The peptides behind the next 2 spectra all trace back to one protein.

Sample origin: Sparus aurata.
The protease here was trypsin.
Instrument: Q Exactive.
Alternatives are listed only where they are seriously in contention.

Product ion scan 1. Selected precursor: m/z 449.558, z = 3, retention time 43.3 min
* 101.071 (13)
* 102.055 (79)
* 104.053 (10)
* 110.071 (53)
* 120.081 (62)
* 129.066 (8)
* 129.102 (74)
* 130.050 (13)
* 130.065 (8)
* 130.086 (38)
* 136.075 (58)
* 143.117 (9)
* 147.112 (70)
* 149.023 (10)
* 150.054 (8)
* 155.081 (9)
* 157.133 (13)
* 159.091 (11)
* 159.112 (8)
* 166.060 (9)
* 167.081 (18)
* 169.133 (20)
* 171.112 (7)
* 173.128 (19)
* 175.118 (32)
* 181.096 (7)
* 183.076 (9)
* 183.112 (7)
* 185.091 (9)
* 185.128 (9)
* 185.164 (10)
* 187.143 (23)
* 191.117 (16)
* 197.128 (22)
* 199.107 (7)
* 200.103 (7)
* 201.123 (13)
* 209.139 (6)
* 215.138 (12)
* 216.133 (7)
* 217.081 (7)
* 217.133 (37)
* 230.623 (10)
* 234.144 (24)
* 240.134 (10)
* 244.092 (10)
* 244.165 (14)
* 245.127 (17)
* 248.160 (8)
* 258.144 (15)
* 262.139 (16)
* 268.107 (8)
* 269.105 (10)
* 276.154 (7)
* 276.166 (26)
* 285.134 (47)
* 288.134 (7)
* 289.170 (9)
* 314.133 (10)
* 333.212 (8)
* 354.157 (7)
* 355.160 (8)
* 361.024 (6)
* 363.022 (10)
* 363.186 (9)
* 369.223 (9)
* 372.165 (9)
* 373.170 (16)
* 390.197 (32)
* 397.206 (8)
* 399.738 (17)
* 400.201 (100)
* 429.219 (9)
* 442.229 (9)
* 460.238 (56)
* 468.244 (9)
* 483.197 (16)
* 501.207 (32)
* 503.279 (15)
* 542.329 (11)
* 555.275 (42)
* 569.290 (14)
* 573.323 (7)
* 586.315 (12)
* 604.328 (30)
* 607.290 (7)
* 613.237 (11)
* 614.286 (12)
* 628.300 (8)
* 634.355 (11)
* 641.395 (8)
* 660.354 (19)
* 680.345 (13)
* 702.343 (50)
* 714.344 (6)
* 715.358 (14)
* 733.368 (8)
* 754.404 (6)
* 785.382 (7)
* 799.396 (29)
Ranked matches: {"FHSEIETLNEK": "firm, 99%"}
Annotated peaks: 102.055 [imm. E], 110.071 [imm. H], 120.081 [imm. F], 129.102 [y1-H2O], 130.086 [y1-NH3], 147.112 [y1], 258.144 [y2-H2O], 276.154 [y2], 285.134 [b2], 354.157 [b3-H2O], 372.165 [b3], 373.170 [y3-NH3], 390.197 [y3], 483.197 [b4-H2O], 501.207 [b4], 503.279 [y4], 586.315 [y5-H2O], 604.328 [y5], 614.286 [b5], 715.358 [y6-H2O], 733.368 [y6]

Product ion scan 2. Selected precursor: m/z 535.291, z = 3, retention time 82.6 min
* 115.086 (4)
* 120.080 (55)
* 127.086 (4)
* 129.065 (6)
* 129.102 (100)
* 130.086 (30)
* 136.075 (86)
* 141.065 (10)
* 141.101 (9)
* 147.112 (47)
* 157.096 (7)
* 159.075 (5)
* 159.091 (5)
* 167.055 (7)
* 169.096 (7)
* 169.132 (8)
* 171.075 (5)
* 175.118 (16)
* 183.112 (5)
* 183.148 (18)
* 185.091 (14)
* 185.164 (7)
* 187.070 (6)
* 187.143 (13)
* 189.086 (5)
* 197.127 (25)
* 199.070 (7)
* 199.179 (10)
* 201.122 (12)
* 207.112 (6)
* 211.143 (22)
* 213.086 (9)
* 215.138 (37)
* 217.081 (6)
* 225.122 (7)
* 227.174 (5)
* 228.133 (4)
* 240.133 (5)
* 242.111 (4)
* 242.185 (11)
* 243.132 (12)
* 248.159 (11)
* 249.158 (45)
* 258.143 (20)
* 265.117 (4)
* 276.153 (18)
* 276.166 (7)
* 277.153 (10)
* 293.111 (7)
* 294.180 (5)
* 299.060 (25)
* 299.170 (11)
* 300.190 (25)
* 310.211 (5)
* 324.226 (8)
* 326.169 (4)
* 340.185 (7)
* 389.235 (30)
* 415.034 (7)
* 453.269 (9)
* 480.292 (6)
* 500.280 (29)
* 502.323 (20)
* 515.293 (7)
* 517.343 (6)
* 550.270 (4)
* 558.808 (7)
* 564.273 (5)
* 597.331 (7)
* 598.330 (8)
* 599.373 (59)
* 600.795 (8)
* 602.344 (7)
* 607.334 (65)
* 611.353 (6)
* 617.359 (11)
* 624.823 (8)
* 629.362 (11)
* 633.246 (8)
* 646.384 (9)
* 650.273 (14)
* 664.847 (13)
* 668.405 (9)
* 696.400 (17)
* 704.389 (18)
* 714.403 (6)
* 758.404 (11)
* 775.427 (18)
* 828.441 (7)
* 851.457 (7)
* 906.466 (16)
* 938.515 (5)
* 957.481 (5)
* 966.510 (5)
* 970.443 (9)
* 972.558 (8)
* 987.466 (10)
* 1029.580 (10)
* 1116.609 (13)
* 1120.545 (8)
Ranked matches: {"ELIKYENDPLLEK": "firm, 99%"}
Annotated peaks: 129.102 [y1-H2O], 130.086 [y1-NH3], 136.075 [imm. Y], 147.112 [y1], 215.138 [a2], 225.122 [b2-H2O], 243.132 [b2], 258.143 [y2-H2O], 276.153 [y2], 300.190 [y5++], 324.226 [internal-PLL], 326.169 [internal-DPL], 389.235 [y3], 453.269 [internal-PLLE], 502.323 [y4], 599.373 [y5], 624.823 [y10++], 629.362 [b5-H2O], 714.403 [y6], 758.404 [b6-H2O], 828.441 [y7], 957.481 [y8], 987.466 [b8-H2O], 1120.545 [y9]

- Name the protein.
  Envoplakin-like (LOC115575925, A0A671U1Y1).